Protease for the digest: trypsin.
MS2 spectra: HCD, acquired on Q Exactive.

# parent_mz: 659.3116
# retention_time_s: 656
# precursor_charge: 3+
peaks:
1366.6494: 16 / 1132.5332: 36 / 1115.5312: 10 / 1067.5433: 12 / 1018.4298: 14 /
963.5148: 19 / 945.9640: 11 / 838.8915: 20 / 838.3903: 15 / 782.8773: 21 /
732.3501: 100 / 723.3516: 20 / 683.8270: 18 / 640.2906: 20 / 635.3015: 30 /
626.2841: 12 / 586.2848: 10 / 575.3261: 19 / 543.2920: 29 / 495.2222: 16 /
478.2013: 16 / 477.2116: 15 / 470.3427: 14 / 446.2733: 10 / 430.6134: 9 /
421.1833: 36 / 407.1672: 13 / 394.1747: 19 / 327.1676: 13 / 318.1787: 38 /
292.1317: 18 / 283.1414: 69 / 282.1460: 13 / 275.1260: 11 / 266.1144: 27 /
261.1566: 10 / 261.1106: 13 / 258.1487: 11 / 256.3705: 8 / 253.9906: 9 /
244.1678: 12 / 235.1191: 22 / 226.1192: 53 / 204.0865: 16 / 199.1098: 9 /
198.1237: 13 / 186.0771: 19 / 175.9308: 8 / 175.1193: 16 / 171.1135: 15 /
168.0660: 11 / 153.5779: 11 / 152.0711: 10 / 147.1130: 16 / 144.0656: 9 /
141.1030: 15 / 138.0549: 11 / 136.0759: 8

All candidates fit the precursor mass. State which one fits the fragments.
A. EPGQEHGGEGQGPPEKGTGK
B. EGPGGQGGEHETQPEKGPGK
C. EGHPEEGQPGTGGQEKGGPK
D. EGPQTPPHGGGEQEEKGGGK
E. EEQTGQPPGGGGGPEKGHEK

D
Matched b and y ions by option: 2 for A, 1 for B, 4 for C, 11 for D and 1 for E.

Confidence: firm
Peak identities:
147.11 y1
261.16 y3
318.18 y4
446.27 y5
575.33 y6
1132.53 y12
635.30 y13(2+)
1366.65 y14
683.83 y14(2+)
732.35 y15(2+)
782.88 y16(2+)
626.28 y13-H2O(2+)
723.35 y15-H2O(2+)
838.39 y17-NH3(2+)
266.11 b3-H2O
394.17 b4-H2O
495.22 b5-H2O
283.14 internal GPQ
327.17 internal PQT
838.89 y17-NH3(2+)+i